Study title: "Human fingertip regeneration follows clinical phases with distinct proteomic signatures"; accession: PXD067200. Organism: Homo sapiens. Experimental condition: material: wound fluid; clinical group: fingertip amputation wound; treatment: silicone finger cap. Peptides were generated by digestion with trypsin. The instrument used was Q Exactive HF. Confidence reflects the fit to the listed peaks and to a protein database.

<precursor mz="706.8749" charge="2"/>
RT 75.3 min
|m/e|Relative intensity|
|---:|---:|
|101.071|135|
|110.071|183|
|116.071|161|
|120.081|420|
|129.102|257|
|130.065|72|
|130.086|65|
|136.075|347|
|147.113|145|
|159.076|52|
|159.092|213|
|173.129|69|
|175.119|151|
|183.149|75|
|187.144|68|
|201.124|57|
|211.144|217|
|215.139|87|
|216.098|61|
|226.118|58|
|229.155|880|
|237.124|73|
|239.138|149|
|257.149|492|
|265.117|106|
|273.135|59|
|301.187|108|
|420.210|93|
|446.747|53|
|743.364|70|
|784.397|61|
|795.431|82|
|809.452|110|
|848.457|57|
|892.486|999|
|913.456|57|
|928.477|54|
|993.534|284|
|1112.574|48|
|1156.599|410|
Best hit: (+42.01)-TIYTPGSTVLYR
Reliability: very low
Annotated peaks: y1 (175.119), y7 (795.431), y8 (892.486), y8++ (446.747), y9 (993.534), y10 (1156.599), b2 (257.149), b3 (420.210), b2-H2O (239.138), a1 (116.071), a2 (229.155), int. TV-CO (173.129), int. TV (201.124), int. YT-CO (237.124), int. YT (265.117), imm Y (136.075)